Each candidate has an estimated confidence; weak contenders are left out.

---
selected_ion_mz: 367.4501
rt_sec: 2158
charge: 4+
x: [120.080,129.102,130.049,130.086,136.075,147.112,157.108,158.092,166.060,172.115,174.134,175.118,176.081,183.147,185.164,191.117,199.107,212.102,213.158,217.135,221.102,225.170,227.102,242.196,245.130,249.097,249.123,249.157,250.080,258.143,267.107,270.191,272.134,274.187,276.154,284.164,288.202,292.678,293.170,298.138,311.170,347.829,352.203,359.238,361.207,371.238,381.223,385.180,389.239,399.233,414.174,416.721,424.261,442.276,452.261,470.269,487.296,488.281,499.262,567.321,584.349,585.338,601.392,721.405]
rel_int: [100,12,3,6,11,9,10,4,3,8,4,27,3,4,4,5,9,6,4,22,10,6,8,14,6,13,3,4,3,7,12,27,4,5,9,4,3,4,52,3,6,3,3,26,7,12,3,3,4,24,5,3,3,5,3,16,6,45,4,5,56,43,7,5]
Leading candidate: RLEAFEHPNVVR (near certain)
Elemental formula: C65H103N21O18
Calculated monoisotopic mass: 1465.7790 Da
Precursor error: -5.2 ppm
Backbone bonds with an ion: 8 of 11
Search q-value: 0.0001
Source protein: Cyclin-dependent kinase 4 (Cdk4, P30285)
Location: 62-73
Taxon: Mus musculus
Stretches of unproven order: R1-L2, F5-E6, N9-V10
Identified fragments:
y1 +R: 175.118
y2 +V: 274.187
y4 +NV: 487.296
y5 +P: 584.349
y5++: 292.678
y6 +H: 721.405
y6++: 361.207
y8++ +FE: 499.262
b2 +RL: 270.191
b3 +E: 399.233
b4 +A: 470.269
y1-H2O: 157.108
y1-NH3: 158.092
y5-NH3: 567.321
y5-NH3++: 284.164
y7-H2O++: 416.721
b3-H2O: 381.223
b3-H2O++: 191.117
b4-H2O: 452.261
a2: 242.196
a3: 371.238
a4: 442.276
int(PN): 212.102
int(EH-H2O): 249.097
int(EH): 267.107
int(PNV): 311.170
int(FEH): 414.174
immonium F: 120.080

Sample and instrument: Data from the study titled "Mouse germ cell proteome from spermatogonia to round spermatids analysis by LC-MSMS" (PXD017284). Taxonomy: Mus musculus. Conditions of this sample: material: male germ cells; fraction: fraction 2. Digestion: trypsin. Tandem mass spectra were obtained on Q Exactive HF by means of HCD fragmentation.